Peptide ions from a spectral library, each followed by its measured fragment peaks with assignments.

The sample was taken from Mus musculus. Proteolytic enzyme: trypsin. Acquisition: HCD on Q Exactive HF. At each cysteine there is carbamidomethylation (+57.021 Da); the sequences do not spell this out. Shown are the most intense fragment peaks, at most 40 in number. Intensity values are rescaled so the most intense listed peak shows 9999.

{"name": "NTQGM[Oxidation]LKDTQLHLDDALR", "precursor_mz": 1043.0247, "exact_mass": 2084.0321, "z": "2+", "mz": [175.119,303.946,359.240,474.266,548.210,589.295,702.378,839.438,856.761,871.446,894.964,903.974,904.423,926.965,952.519,966.986,976.486,1002.016,1002.514,1010.783,1011.024,1025.512,1034.010,1034.512,1080.573,1181.622,1246.612,1283.629,1296.650,1319.656,1424.748,1537.826,1547.773,1662.791,1663.834,1677.885,1678.858,1726.808,1742.882,1846.907], "abundance": [1436,584,3061,2382,571,1333,1391,2879,375,560,480,360,760,446,1741,367,357,695,2679,465,9999,491,822,2749,874,2671,430,478,3563,663,2055,1312,594,419,384,636,352,437,424,357], "label": ["y1","","y3","y4","b5","y5","y6","y7","","y15++","","","b8","y16-NH3++","y8","","","","","","p-CH4SO++","","p-H2O++","p-NH3++","y9","y10","b11","","y11","","y12","y13","b14-CH4SO","","","y15-CH4SO","","b15","",""]}
Conf.: very strong, 99%